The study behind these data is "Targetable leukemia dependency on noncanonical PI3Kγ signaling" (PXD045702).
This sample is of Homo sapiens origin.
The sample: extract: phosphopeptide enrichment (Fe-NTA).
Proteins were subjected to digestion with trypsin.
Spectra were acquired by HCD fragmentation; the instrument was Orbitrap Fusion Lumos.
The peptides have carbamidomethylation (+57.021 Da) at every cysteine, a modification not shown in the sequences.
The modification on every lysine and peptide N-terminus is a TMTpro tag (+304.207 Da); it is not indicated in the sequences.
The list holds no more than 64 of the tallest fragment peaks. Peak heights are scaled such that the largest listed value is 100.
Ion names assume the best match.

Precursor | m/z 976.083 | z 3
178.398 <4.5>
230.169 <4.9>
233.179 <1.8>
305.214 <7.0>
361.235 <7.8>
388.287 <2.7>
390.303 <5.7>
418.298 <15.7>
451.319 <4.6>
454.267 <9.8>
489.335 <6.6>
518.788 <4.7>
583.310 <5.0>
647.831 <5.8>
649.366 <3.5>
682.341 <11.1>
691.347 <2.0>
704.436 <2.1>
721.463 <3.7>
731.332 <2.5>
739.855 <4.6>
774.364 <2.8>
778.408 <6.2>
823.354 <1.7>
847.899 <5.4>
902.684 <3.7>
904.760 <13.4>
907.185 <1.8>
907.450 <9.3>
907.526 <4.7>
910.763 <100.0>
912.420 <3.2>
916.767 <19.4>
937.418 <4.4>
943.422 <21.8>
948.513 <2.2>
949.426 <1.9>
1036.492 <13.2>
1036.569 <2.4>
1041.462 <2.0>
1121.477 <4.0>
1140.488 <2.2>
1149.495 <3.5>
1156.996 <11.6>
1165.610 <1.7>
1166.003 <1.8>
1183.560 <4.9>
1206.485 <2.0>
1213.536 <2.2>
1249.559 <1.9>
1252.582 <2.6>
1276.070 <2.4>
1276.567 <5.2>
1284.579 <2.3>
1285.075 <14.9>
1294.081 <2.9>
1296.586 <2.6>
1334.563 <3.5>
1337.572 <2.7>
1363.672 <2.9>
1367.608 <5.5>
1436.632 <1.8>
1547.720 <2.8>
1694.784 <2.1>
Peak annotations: {"y(1)": 451.32, "y(4)": 721.46, "y(4)++": 361.24, "y(6)": 907.53, "y(6)++": 454.27, "y(7)": 1036.57, "y(7)++": 518.79, "y(8)": 1165.61, "y(8)++": 583.31, "y(9)++": 647.83, "y(10)++": 731.33, "b(1)": 418.30, "b(2)": 489.34, "b(3)": 649.37, "b(4)": 778.41, "b(5)": 907.45, "b(6)": 1036.49, "b(7)": 1183.56, "y(4)-NH3": 704.44, "y(10)-H3PO4": 1363.67, "y(10)-H3PO4++": 682.34, "y(11)-H3PO4++": 739.86, "y(12)-H3PO4++": 823.35, "b(8)-H3PO4": 1252.58, "b(9)-H3PO4": 1367.61, "a(1)": 390.30, "prec-H3PO4+++": 943.42, "tag ion": 305.21}
Call: IACEEEFS(ph)DS(ph)EEEGEGGRK (prob. 0.99)
Modifications: phosphorylation on S8 and phosphorylation on S10 | Share of listed intensity explained: 42% | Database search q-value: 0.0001 | Taxon: Homo sapiens | Measured neutral mass: 2925.227 Da | Residues the ladder does not order: S8-D9, G14-E15, G16-R18